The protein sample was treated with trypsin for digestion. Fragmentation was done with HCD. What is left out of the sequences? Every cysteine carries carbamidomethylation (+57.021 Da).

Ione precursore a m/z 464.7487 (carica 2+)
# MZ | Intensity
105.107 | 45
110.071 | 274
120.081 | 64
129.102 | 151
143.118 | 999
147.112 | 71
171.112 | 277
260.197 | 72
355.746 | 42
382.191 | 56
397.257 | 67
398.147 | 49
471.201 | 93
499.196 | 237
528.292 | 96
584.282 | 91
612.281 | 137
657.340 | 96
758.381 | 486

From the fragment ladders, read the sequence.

Precursor m/z 464.7487, charge 2+, neutral mass 927.483 Da.

Beginning at water plus a proton (19.018), read the y ions from the C-terminus:
y1 147.112: +128.094 = K
y2 260.197: +113.085 = L/I
y3 397.257: +137.060 = H
y4 528.292: +131.035 = M
y5 657.340: +129.048 = E
y6 758.381: +101.041 = T
Mass difference, last y ion to MH+: 170.11 = maybe A + V, or G + L/I; order not shown

So far the sequence reads <gap 170.11>TEMHLK, with masses in place of the unread parts. Each L may be isoleucine.

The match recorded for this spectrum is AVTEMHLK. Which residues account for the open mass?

170.11: AV, 170.106 by calculation
Whole peptide: calculated 927.485 Da, measured 927.483.

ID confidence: very strong
Peak annotations: 143.118 (a2), 758.381 (y6), 171.112 (b2), 110.071 (immonium H), 499.196 (TEMH internal), 129.102 (y1-H2O), 657.340 (y5), 528.292 (y4), 260.197 (y2), 147.112 (y1), 397.257 (y3), 382.191 (MHL internal), 398.147 (EMH internal)